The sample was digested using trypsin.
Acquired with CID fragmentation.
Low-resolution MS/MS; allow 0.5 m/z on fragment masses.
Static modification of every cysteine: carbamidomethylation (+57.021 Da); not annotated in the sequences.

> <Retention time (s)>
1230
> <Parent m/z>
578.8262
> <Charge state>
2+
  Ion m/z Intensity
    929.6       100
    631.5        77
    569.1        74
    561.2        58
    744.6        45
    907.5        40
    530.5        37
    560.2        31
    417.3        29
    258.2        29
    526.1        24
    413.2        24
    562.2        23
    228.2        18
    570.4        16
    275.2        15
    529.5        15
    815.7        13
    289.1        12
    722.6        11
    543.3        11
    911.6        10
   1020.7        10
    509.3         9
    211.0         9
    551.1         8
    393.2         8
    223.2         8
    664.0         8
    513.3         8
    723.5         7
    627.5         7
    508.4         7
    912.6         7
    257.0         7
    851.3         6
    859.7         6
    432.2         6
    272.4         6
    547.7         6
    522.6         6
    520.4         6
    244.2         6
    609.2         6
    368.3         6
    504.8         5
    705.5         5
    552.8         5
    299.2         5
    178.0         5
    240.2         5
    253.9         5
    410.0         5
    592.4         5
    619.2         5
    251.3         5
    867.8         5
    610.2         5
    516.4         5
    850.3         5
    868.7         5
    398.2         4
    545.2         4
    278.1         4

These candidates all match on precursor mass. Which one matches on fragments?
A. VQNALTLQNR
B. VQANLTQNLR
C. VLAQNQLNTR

The answer is A. Matches (b and y ions) = 13 for A, 10 for B and 3 for C.

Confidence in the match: 0.99
Ion assignments: 929.6 = y8; 631.5 = y5; 744.6 = y6; 530.5 = y4; 417.3 = y3; 413.2 = b4; 228.2 = b2; 529.5 = y9++; 815.7 = y7; 289.1 = y2; 722.6 = b7-H2O; 911.6 = y8-H2O; 509.3 = b5-NH3; 211.0 = b2-NH3; 513.3 = y4-NH3; 627.5 = b6; 508.4 = b5-H2O; 272.4 = y2-NH3